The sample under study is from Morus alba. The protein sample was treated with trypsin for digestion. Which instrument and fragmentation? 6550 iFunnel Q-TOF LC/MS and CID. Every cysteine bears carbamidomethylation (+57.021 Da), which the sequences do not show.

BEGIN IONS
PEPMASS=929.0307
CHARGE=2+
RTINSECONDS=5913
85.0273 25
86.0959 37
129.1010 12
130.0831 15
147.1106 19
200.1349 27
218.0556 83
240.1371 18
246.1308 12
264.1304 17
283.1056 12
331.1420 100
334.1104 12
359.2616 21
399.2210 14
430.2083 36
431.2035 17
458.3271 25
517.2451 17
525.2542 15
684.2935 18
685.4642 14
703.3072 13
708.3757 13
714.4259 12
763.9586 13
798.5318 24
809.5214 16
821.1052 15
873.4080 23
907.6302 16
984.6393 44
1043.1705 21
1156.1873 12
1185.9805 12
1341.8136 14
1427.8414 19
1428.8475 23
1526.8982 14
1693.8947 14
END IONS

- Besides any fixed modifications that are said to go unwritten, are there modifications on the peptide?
  No, nothing to report.

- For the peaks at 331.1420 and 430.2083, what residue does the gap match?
  They sit 99.0663 apart, and that matches valine (V) (residue mass 99.0684).

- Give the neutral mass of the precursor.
  1856.047 Da, which is the difference m/z − 1.00728 multiplied by 2.

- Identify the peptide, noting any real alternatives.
  GCIVSQDLSVLNLVIVK
Confidence: 0.99

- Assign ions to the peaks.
  86.0959 imm. L/I; 129.1010 y1-H2O; 130.0831 y1-NH3; 147.1106 y1; 218.0556 b2; 331.1420 b3; 359.2616 y3; 430.2083 b4; 458.3271 y4; 517.2451 b5; 685.4642 y6; 714.4259 y13^2; 763.9586 y14^2; 798.5318 y7; 873.4080 b8; 984.6393 y9; 1427.8414 y13; 1428.8475 y13 M+1; 1526.8982 y14; 1693.8947 b16-NH3

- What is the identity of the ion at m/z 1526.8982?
  The identity of the m/z 1526.8982 peak is y14: the last 14 residues (VSQDLSVLNLVIVK), charge 1+.

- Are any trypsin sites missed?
  Zero.

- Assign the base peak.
  Assignment for m/z 331.1420: b3, i.e. the first 3 residues (GCI), charge 1+.

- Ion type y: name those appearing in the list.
  y1, y3, y4, y6, y7, y9, y13 and y14.